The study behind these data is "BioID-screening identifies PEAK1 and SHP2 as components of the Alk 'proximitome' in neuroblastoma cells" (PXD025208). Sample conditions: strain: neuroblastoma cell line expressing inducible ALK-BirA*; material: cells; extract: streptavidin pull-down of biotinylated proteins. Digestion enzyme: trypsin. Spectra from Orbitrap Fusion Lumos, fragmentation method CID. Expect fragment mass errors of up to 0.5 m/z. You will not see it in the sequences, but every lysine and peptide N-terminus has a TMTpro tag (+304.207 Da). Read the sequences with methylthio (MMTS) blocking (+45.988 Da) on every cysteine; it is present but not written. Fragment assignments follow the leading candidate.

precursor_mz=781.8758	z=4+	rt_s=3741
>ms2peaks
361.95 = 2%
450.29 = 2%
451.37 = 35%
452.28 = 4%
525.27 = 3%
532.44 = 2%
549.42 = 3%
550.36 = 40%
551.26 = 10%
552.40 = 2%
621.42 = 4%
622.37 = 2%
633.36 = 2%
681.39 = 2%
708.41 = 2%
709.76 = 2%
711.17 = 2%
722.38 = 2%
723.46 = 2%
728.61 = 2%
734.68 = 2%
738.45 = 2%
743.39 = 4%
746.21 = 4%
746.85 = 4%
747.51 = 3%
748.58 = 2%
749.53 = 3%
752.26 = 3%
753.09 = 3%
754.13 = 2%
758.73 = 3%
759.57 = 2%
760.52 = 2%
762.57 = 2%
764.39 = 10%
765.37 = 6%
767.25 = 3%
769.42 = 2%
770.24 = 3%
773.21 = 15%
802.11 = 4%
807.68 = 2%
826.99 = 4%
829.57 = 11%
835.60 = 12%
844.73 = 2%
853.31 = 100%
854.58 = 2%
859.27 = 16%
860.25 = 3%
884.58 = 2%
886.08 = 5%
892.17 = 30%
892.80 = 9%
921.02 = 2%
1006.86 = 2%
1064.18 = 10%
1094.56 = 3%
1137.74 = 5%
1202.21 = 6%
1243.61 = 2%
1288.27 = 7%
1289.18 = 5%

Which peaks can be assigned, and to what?
mz,ion
451.37,y1
550.36,y2
621.42,y3
722.38,y4
525.27,b6 2+
633.36,b8 2+
762.57,b10 2+
826.99,b11 2+
884.58,b12 2+
1064.18,b15 2+
1137.74,b16 2+
1202.21,b17 2+
1288.27,b19 2+
452.28,y1 isotope
551.26,y2 isotope
622.37,y3 isotope

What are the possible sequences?
NRPDYVSEEEEDDEDFETAVK
Assignment confidence: very high, 99%
Other contenders: none close

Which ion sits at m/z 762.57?
The peak at m/z 762.57 is the ion b10 2+, which here means the first 10 residues (NRPDYVSEEE), charge 2+.

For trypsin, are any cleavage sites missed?
Missed cleavages: none.